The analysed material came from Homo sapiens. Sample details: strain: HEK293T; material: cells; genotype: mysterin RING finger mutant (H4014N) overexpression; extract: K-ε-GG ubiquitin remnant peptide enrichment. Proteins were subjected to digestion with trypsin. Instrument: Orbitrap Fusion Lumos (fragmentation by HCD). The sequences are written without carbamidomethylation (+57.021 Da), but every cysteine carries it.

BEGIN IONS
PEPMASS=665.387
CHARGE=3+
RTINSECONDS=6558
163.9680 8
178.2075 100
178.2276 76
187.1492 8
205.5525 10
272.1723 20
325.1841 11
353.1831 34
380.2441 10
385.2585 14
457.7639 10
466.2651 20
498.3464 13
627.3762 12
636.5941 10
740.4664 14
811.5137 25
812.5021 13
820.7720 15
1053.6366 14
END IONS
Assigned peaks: y2+ at 272.1723, a3+ at 325.1841, b3+ at 353.1831, y3+ at 385.2585, b4+ at 466.2651, y4+ at 498.3464, y5+ at 627.3762, y6+ at 740.4664, y7+ at 811.5137, y8+ at 1053.6366
Best candidate: (pyro)-QQLLIGAYAK(gg)ALEIIPR
ID confidence: 99%
Other possibilities: n/a
Modified residues: cyclisation to pyroglutamate on the N-terminus and a diglycine remnant of ubiquitin on K10
Molecular formula: C92H152N24O25
Monoisotopic mass: 1993.1360 Da
Matched intensity: 40%
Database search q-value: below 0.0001
Organism: Homo sapiens
Observed mass: 1993.139 Da
Residues the ladder does not order: Q1-L3, I5-A9, P16-R17